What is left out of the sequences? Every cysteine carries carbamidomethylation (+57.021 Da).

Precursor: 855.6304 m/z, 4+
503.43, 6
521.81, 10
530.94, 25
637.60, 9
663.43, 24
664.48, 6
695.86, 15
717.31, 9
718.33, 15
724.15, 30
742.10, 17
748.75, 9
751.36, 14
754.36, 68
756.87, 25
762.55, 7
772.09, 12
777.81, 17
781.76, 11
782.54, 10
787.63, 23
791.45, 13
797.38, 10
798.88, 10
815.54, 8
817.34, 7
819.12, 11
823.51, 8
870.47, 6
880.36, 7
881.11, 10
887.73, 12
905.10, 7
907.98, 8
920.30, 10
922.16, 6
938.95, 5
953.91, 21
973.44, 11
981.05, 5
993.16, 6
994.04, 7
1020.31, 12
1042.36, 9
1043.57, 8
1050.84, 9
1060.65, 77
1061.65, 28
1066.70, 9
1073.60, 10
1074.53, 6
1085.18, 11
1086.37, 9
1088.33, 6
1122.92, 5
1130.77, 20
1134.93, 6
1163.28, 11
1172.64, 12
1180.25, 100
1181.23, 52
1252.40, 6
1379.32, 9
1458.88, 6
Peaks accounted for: 503.43 = y4, 663.43 = y5 +C, 762.55 = y6 +V, 1060.65 = y9 +PNS, 530.94 = y9^2, 1073.60 = y18^2, 797.38 = y20^3 +NE, 637.60 = b11^2, 1050.84 = b18^2, 1130.77 = b19^2 +C, 754.36 = b19^3, 1180.25 = b20^2 +V, 1458.88 = b25^2, 823.51 = b14-H2O^2, 717.31 = b12^2 or y12^2, 664.48 = y5 13C, 1061.65 = y9 13C
Best hit: ANKQVCTDINECETGQHNCVPNSVCINTR picked at isotope +1
ID confidence: 30%
Competing matches: ANKQVCTDINECETGQHN[+0.9840]CVPNSVCINTR - 20%; ANKQVCTDIN[+0.9840]ECETGQHNCVPNSVCINTR - 15%; AN[+0.9840]KQVCTDINECETGQHNCVPNSVCINTR - 15%

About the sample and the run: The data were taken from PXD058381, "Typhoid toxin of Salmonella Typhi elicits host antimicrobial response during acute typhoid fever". Sample from Homo sapiens. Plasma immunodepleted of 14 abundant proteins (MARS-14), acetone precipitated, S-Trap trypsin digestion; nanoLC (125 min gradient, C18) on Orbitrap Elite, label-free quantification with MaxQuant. Experimental condition: material: blood plasma, immunodepleted of 14 abundant proteins. Proteins were proteolysed with trypsin. Spectra were acquired by CID fragmentation; the instrument was LTQ Orbitrap Elite. Fragment tolerance: 0.5 m/z.